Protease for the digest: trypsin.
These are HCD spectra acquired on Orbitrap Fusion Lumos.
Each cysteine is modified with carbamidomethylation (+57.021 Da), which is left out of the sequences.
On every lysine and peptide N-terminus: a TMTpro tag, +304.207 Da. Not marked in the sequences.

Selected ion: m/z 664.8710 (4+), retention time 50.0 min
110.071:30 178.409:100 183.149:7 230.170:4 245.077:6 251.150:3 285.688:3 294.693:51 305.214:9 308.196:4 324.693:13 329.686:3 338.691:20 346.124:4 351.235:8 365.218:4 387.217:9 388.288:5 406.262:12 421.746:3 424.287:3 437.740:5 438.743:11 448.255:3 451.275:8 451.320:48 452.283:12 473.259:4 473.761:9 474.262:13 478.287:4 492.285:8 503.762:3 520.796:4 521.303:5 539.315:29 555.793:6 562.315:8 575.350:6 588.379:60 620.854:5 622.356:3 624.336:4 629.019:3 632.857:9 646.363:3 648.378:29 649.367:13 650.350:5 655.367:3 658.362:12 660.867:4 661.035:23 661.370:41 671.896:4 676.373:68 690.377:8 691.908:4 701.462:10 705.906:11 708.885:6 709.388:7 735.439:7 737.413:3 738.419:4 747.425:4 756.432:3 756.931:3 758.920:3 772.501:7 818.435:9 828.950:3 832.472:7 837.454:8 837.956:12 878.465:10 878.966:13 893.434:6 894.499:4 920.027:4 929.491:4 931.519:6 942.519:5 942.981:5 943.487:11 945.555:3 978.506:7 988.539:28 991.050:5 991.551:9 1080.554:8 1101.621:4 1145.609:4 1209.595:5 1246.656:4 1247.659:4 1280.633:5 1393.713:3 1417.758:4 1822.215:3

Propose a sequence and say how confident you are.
{"FSHPPIGTVGLTEDEAIHK": "99%"}

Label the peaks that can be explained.
451.320 y_1; 588.379 y_2; 294.693 y_2++; 701.462 y_3; 351.235 y_3++; 772.501 y_4; 451.275 y_5++; 1145.609 y_7; 1246.656 y_8; 708.885 y_10++; 837.454 y_13++; 942.519 y_15++; 991.050 y_16++; 661.035 y_16+++; 452.283 b_1; 539.315 b_2; 676.373 b_3; 338.691 b_3++; 387.217 b_4++; 492.285 b_6++; 520.796 b_7++; 620.854 b_9++; 649.367 b_10++; 705.906 b_11++; 756.432 b_12++; 878.465 b_14++; 942.981 b_15++; 978.506 b_16++; 521.303 b_2-H2O; 658.362 b_3-H2O; 329.686 b_3-H2O++; 562.315 b_8-H2O++; 747.425 b_12-H2O++; 424.287 a_1; 648.378 a_3; 245.077 int. ED; 251.150 int. IH; 308.196 int. PPI; 346.124 int. TED; 365.218 int. PPIG; 110.071 immonium H; 305.214 cleaved tag; 661.370 y_16+++ 13C; 709.388 y_10++ 13C; 756.931 b_12++ 13C; 837.956 y_13++ 13C; 878.966 b_14++ 13C; 991.551 y_16++ 13C; 1247.659 y_8 13C

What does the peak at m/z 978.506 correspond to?
The peak at m/z 978.506 is the ion b_16++, which here means the first 16 residues (FSHPPIGTVGLTEDEA), charge 2+.

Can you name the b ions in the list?
b1, b2, b3, b4, b6, b7, b9, b10, b11, b12, b14, b15 and b16.